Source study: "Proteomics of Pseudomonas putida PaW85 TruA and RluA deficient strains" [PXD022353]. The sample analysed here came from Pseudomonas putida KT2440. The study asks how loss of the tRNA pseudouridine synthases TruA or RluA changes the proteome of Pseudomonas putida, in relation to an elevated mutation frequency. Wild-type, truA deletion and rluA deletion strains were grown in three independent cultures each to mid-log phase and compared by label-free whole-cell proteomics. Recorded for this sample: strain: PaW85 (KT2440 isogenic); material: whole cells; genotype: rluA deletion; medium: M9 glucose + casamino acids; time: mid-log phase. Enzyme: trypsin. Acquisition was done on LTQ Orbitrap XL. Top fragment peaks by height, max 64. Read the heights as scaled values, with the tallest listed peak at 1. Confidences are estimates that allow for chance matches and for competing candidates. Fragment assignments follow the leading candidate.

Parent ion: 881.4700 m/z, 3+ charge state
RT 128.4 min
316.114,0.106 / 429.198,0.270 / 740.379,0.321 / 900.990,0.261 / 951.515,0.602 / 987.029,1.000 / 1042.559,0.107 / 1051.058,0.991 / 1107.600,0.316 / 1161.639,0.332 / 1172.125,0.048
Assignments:
internal-GEE 316.114
b4 429.198
y16^2 900.990
y17^2 951.515
y18^2 987.029
y19-NH3^2 1042.559
y19^2 1051.058
y20^2 1107.600
y21^2 1172.125
Peptide: LGEELQATTQAGERPILTC[+57.0215]SALKR (strong, 90%)
Elemental formula: C111H192N34O38S
Precursor mass error: +0.9 ppm
Share of listed intensity explained: 85%
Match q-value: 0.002
Taxon: Pseudomonas putida
Measured neutral mass: 2641.388 Da
Stretches of unproven order: L1-E3, T9-R24